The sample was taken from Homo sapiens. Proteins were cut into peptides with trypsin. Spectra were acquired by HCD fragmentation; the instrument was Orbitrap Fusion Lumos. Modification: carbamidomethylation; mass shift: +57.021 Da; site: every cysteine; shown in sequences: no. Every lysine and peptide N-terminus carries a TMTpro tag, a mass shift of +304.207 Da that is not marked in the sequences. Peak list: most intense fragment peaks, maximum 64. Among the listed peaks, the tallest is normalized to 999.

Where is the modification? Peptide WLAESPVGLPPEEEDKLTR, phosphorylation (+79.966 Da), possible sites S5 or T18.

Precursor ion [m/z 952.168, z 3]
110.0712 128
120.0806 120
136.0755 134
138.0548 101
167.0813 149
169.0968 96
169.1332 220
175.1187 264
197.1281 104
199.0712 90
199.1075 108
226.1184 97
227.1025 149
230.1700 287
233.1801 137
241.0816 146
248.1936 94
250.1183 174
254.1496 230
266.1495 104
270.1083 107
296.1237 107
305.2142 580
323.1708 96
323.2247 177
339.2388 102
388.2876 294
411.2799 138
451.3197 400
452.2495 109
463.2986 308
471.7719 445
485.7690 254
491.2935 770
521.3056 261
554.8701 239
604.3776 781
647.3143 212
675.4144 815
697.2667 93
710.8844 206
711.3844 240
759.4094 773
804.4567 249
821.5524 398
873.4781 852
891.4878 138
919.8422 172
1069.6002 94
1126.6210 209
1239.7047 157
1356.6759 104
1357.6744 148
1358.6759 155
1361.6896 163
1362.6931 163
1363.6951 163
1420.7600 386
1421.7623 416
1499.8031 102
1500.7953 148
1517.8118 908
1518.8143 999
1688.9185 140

Placement on S5 fits y(10)++ at 759.4094, y(4) at 821.5524 and y(10) at 1517.8118; placement on T18 does not. Site assignment: S5 (WLAES(ph)PVGLPPEEEDKLTR).

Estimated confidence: 99%
Peak identities:
169.1332  int(PV-CO)
175.1187  y(1)
197.1281  int(PV)
199.1075  int(PE-CO)
227.1025  int(PE)
254.1496  int(PVG)
305.2142  whole tag
411.2799  y(4)++
463.2986  a(1)
491.2935  b(1)
604.3776  b(2)
675.4144  b(3)
697.2667  int(PPEEED)
710.8844  y(9)++
711.3844  y(9)++ M+1
759.4094  y(10)++
804.4567  b(4)
821.5524  y(4)
873.4781  b(5)-H3PO4
1069.6002  b(7)-H3PO4
1126.6210  b(8)-H3PO4
1239.7047  b(9)-H3PO4
1420.7600  y(9)
1421.7623  y(9) M+1
1499.8031  y(10)-H2O
1500.7953  y(10)-NH3
1517.8118  y(10)
1518.8143  y(10) M+1